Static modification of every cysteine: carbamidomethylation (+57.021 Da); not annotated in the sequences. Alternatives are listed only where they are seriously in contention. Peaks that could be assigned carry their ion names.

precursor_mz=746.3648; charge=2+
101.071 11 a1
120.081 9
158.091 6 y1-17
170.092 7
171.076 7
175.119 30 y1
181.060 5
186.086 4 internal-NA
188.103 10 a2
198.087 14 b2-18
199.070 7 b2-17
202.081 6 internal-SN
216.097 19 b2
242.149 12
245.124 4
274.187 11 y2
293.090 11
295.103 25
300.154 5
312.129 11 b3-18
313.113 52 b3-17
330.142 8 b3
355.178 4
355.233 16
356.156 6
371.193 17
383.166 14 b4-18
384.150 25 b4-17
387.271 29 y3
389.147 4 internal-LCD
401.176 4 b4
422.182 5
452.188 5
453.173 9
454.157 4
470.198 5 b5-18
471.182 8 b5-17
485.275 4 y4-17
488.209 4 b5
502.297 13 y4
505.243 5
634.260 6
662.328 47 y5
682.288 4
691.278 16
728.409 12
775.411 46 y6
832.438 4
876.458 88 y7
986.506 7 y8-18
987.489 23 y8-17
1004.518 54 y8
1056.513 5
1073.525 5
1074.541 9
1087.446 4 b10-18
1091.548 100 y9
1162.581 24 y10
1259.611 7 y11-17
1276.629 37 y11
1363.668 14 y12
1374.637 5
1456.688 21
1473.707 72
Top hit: QSNASQTLCDIVR (near certain, 99%)
Mods: only the fixed ones | Monoisotopic mass: 1490.7147 Da | Precursor error: +0.2 ppm | Explained intensity: 71% | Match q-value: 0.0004

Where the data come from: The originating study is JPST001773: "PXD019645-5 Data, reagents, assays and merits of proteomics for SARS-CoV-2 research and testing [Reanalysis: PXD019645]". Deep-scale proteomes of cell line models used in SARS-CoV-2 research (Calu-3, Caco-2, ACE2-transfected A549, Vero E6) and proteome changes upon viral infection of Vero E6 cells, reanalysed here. The digestion used trypsin. Note that the instrument was Orbitrap Fusion Lumos.